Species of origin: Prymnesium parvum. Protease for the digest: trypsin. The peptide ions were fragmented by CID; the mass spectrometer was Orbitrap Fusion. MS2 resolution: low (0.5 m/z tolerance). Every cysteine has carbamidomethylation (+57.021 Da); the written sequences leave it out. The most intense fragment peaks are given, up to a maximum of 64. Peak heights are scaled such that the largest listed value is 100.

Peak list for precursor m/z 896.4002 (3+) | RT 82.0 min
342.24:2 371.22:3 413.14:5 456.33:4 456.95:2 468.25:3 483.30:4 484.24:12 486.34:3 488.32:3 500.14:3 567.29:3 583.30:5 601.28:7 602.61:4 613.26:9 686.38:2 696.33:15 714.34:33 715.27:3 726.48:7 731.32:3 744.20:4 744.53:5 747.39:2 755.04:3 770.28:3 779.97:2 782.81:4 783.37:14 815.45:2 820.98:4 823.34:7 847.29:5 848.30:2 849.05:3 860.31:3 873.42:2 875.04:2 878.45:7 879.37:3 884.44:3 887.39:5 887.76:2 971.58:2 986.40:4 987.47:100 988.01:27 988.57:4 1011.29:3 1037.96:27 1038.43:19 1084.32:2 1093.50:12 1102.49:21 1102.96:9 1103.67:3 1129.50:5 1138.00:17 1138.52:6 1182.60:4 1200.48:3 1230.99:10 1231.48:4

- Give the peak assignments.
  986.40 -> y8; 779.97 -> y14^2; 823.34 -> y15^2 +S; 987.47 -> y18^2 +PCA; 1037.96 -> y19^2 +T; 1102.49 -> y20^2 +E; 1138.00 -> y21^2 +A; 1230.99 -> y23^2 +DA; 342.24 -> b3 +LLD; 413.14 -> b4 +A; 484.24 -> b5 +A; 613.26 -> b6 +E; 714.34 -> b7 +T; 1129.50 -> b11; 1200.48 -> b12 +A; 1093.50 -> y20-H2O^2; 783.37 -> a8; 715.27 -> b7 M+1

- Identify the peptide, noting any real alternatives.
  LLDAAETPCASAPADFAPHCCGLSR, probability 0.99